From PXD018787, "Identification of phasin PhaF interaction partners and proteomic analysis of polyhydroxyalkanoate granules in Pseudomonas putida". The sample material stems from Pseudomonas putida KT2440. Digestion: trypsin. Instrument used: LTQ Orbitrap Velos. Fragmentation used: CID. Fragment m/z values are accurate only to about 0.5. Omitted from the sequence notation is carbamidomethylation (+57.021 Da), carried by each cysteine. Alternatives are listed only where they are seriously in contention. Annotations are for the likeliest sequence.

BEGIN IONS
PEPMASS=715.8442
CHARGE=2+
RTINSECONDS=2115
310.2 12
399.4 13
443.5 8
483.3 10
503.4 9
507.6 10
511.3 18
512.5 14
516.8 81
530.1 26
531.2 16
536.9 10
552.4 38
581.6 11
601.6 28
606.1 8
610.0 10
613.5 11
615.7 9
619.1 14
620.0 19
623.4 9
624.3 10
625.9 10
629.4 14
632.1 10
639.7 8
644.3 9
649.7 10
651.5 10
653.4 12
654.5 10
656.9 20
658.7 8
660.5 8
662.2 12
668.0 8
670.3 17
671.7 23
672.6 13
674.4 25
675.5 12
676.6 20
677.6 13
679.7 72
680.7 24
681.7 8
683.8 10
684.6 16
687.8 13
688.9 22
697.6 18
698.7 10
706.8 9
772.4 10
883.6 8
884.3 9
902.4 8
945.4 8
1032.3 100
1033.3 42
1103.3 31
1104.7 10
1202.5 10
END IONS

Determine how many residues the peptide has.
12 amino acid residues.

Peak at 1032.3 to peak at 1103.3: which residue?
The gap is 71.0, which matches alanine (A), residue mass 71.0.

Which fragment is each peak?
530.1 = y4, 772.4 = y6, 1032.3 = y8, 516.8 = y8^2, 1103.3 = y9, 552.4 = y9^2, 1202.5 = y10, 651.5 = y11^2, 310.2 = b3-18, 884.3 = b8-17, 706.8 = prec-18^2, 1033.3 = y8 isotope

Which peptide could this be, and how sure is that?
EVVAPYNQPEER [0.99]

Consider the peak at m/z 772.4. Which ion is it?
What appears at m/z 772.4 is y6, namely the last 6 residues (NQPEER), charge 1+.

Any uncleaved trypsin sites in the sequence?
Missed sites: 0.

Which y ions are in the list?
y4, y6, y8, y9, y10 and y11.